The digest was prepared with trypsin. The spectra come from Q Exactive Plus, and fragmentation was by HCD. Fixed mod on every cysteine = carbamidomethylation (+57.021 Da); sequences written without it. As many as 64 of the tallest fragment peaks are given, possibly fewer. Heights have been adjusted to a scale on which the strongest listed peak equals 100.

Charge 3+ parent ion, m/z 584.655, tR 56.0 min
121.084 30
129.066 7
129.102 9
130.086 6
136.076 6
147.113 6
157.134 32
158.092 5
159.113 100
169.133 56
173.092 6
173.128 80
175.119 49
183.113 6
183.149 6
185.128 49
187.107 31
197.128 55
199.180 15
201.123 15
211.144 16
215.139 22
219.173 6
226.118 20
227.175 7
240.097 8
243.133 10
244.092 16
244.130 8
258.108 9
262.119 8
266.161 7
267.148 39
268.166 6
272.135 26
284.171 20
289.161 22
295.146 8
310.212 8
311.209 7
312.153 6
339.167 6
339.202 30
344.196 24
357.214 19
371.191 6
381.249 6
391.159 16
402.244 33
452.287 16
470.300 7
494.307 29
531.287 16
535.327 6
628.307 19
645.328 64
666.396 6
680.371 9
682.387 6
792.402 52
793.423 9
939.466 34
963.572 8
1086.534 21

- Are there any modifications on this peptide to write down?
  Negative.

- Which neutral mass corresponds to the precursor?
  Evaluating 3 × (m/z − 1.00728) gives 1750.943 Da.

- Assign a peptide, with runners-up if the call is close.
  LAATLPVFFFNEINR 99%

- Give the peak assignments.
  157.134 a2+ | 158.092 y1-NH3+ | 175.119 y1+ | 185.128 b2+ | 226.118 internal AAT-H2O | 244.130 internal AAT | 272.135 y2-NH3+ | 289.161 y2+ | 310.212 internal LPV | 339.202 b4-H2O+ | 344.196 internal PVF | 357.214 b4+ | 391.159 internal FNE | 402.244 y3+ | 452.287 b5-H2O+ | 470.300 b5+ | 531.287 y4+ | 628.307 y5-NH3+ | 645.328 y5+ | 792.402 y6+ | 939.466 y7+ | 1086.534 y8+

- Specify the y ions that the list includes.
  y1, y2, y3, y4, y5, y6, y7 and y8.

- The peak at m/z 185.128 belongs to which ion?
  The ion at m/z 185.128 is b2+, corresponding to the first 2 residues (LA), charge 1+.

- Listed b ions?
  b2, b4 and b5.

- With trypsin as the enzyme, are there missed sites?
  No missed cleavages.